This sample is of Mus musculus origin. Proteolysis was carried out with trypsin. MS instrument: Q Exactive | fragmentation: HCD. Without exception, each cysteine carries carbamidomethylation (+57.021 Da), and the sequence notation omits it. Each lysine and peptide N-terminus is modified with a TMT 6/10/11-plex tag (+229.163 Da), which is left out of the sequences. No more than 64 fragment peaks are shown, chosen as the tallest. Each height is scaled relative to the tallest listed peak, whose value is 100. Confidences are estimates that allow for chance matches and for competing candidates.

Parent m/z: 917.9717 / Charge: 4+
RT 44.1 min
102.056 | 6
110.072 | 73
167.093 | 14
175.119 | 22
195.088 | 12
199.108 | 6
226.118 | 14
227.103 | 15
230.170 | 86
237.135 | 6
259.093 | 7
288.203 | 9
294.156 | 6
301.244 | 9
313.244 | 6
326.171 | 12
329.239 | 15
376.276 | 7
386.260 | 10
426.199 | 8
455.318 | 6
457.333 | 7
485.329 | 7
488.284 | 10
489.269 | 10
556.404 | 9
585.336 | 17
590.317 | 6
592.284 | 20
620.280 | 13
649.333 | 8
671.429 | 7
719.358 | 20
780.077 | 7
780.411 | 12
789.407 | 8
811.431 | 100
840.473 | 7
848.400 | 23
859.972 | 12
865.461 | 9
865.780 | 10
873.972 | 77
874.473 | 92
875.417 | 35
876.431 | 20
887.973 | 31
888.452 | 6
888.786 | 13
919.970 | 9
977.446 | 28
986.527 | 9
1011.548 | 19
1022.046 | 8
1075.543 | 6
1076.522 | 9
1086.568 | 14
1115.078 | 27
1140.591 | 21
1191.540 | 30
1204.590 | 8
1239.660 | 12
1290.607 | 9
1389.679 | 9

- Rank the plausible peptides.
    VCTEEEVDVVKPQAEGHVESIPEVVM[Oxidation]ER [99%]

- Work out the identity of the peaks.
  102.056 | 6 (immonium E)
110.072 | 73 (immonium H)
167.093 | 14 (int GH-CO)
175.119 | 22 (y1)
195.088 | 12 (int GH)
199.108 | 6 (int PE-CO)
226.118 | 14 (int PQ)
227.103 | 15 (int PE)
230.170 | 86 (cleaved tag)
237.135 | 6 (int HV)
259.093 | 7 (int EE)
288.203 | 9 (none)
294.156 | 6 (int GHV)
301.244 | 9 (a1)
313.244 | 6 (none)
326.171 | 12 (int PEV)
329.239 | 15 (b1)
376.276 | 7 (none)
386.260 | 10 (none)
426.199 | 8 (int PQAE)
455.318 | 6 (int KP)
457.333 | 7 (int VK)
485.329 | 7 (none)
488.284 | 10 (none)
489.269 | 10 (b2)
556.404 | 9 (int VVK)
585.336 | 17 (y5-CH4SO)
590.317 | 6 (b3)
592.284 | 20 (none)
620.280 | 13 (int PQAEGH)
649.333 | 8 (y5)
671.429 | 7 (int DVVK)
719.358 | 20 (b4)
780.077 | 7 (none)
780.411 | 12 (none)
789.407 | 8 (b17^3)
811.431 | 100 (y7-CH4SO)
840.473 | 7 (none)
848.400 | 23 (b5)
859.972 | 12 (none)
865.461 | 9 (none)
865.780 | 10 (none)
873.972 | 77 (b11^2)
874.473 | 92 (b11^2 isotope)
875.417 | 35 (none)
876.431 | 20 (none)
887.973 | 31 (none)
888.452 | 6 (none)
888.786 | 13 (none)
919.970 | 9 (none)
977.446 | 28 (b6)
986.527 | 9 (b13^2)
1011.548 | 19 (y9-CH4SO)
1022.046 | 8 (b14^2)
1075.543 | 6 (y9)
1076.522 | 9 (b7)
1086.568 | 14 (b15^2)
1115.078 | 27 (b16^2)
1140.591 | 21 (y18^2)
1191.540 | 30 (b8)
1204.590 | 8 (y10)
1239.660 | 12 (y20^2)
1290.607 | 9 (b9)
1389.679 | 9 (b10)

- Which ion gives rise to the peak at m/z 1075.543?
  m/z 1075.543 is assigned as y9, that is, the last 9 residues (SIPEVVMER), charge 1+.